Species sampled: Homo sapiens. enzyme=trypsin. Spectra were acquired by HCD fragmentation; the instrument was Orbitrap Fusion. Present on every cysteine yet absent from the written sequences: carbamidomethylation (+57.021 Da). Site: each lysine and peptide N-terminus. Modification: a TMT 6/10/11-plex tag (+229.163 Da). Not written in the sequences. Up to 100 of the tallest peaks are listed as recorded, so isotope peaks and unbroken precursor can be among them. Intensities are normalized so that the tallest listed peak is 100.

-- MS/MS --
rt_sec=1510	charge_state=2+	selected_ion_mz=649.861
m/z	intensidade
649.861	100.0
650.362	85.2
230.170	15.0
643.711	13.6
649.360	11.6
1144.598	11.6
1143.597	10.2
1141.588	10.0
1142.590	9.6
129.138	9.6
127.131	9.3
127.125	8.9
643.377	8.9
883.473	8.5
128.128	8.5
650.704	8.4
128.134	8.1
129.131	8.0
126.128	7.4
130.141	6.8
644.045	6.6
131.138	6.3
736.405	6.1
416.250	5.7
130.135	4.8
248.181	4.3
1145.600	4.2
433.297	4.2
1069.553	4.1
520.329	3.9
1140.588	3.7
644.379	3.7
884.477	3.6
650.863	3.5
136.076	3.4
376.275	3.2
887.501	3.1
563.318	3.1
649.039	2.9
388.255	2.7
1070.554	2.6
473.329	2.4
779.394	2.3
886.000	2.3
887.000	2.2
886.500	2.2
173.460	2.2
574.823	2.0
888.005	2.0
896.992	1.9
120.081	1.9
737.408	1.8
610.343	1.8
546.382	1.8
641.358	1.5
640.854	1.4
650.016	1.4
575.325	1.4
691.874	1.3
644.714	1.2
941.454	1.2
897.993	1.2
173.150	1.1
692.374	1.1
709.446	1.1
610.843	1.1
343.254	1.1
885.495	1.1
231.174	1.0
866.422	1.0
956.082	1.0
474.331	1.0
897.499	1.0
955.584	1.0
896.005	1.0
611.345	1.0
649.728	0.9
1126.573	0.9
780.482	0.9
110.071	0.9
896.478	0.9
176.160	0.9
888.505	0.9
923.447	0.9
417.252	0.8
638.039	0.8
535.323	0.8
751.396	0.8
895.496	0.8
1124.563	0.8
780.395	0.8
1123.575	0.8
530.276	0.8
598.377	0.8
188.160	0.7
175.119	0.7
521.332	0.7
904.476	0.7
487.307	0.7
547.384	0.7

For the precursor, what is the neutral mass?
By the relation M = (m/z − 1.00728) × 2, M is 1297.707 Da.

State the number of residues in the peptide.
Peptide length = 7 residues.

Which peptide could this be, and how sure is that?
#1 WFSESGK (almost certain, 98%)

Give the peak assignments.
649.861 (parent(2+)); 650.362 (parent(2+) 13C); 230.170 (whole tag); 129.138 (tag reporter); 127.131 (tag reporter); 127.125 (tag reporter); 883.473 (y6); 128.128 (tag reporter); 128.134 (tag reporter); 129.131 (tag reporter); 126.128 (tag reporter); 130.141 (tag reporter); 131.138 (tag reporter); 736.405 (y5); 416.250 (b1); 130.135 (tag reporter); 433.297 (y2); 520.329 (y3); 884.477 (y6 13C); 650.863 (parent(2+) 13C2); 376.275 (y1); 563.318 (b2); 388.255 (a1); 779.394 (b4); 120.081 (immonium F); 737.408 (y5 13C); 641.358 (parent-H2O(2+) 13C); 640.854 (parent-H2O(2+)); 231.174 (whole tag 13C); 866.422 (b5); 923.447 (b6); 417.252 (b1 13C); 535.323 (a2); 751.396 (a4); 780.395 (b4 13C); 521.332 (y3 13C)

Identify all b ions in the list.
b1, b2, b4, b5 and b6.

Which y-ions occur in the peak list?
y1, y2, y3, y5 and y6.

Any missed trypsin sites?
None were missed.

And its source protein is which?
Pachytene checkpoint protein 2 homolog (TRIP13, Q15645), residues 221 to 227.